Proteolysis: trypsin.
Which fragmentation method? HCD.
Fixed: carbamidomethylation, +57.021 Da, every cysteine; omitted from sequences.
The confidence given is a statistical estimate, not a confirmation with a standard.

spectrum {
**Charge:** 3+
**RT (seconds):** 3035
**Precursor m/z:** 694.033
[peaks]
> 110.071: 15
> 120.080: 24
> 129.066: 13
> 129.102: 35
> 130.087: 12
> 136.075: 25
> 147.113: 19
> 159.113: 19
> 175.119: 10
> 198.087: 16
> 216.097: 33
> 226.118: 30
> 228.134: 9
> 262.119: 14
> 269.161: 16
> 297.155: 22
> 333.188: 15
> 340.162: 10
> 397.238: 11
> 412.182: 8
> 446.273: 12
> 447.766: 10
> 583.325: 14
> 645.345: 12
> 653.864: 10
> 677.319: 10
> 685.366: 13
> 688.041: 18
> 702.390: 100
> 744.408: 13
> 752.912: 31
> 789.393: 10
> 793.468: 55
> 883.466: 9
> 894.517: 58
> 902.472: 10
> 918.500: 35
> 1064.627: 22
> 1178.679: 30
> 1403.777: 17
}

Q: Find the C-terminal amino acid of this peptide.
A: Residue: arginine (R).

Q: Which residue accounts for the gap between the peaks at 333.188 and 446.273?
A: The distance between the peaks is 113.085, which fits the residue mass of leucine or isoleucine (L/I), 113.084.

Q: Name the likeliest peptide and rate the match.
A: GASVNFTPQNGITPLHIASR
Chance of being right: 0.99
Other possibilities: nothing close

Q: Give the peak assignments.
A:
immonium H 110.07
immonium F 120.08
b(2) 129.07
y(1) 175.12
b(3)-H2O 198.09
b(3) 216.10
internal PQ 226.12
internal NF 262.12
b(4)-H2O 297.16
y(3) 333.19
internal PQN 340.16
y(7)++ 397.24
b(5)-NH3 412.18
y(4) 446.27
y(8)++ 447.77
y(5) 583.33
y(12)-NH3++ 645.35
y(12)++ 653.86
b(7) 677.32
precursor-H2O+++ 688.04
y(13)++ 702.39
y(14)-NH3++ 744.41
y(14)++ 752.91
y(7) 793.47
y(16)++ 883.47
y(8) 894.52
y(10) 1064.63
y(11) 1178.68
y(13) 1403.78